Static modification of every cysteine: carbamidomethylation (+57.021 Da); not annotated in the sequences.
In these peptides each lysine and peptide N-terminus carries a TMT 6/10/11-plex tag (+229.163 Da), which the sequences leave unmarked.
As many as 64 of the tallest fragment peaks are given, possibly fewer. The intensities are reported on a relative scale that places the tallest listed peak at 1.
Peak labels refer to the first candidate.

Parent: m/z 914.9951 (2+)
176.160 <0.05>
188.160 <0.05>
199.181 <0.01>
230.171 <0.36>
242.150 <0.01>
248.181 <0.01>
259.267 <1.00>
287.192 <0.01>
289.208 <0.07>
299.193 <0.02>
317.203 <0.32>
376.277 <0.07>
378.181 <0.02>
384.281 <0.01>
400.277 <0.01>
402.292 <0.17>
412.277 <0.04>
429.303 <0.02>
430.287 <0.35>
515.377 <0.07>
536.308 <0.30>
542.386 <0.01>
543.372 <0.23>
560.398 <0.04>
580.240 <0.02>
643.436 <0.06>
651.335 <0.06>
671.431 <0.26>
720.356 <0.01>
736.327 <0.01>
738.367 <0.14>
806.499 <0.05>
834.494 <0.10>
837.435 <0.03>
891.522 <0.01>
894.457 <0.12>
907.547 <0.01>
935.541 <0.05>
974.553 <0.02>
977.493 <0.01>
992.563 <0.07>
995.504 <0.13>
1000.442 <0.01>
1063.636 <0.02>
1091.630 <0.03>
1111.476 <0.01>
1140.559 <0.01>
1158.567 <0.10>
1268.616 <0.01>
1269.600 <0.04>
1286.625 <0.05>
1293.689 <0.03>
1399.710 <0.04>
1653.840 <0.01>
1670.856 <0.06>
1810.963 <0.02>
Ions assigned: tag ion (230.171), int(IQ) (242.150), a1 (289.208), b1 (317.203), y1 (376.277), a2 (402.292), b2-H2O (412.277), b2 (430.287), a3 (515.377), y2 (536.308), b3 (543.372), a4 (643.436), y3 (651.335), b4 (671.431), y4-H2O (720.356), y4 (738.367), a5 (806.499), b5 (834.494), y5 (837.435), y6 (894.457), a6 (907.547), b6 (935.541), b7-H2O (974.553), y7-H2O (977.493), b7 (992.563), y7 (995.504), a8 (1063.636), b8 (1091.630), y8-H2O (1140.559), y8 (1158.567), y9-H2O (1268.616), y9-NH3 (1269.600), y9 (1286.625), b10 (1293.689), y10 (1399.710)
Leading candidate: SIIQYTGVSDCK - almost certain, 99%
Modified residues: only the fixed ones; Error: -2.7 ppm; Explained intensity: 71%; Bonds covered: 11 of 11; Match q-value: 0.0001; Species: Bacillus subtilis; Order not shown by the fragments: none

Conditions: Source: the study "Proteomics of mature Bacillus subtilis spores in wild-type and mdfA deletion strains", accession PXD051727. Sample species: Bacillus subtilis PY79. Conditions of this sample: strain: PY79; material: mature spores; extract: high pH reversed-phase peptide fraction; fraction: 5. For digestion, trypsin was used. Measured on Orbitrap Fusion.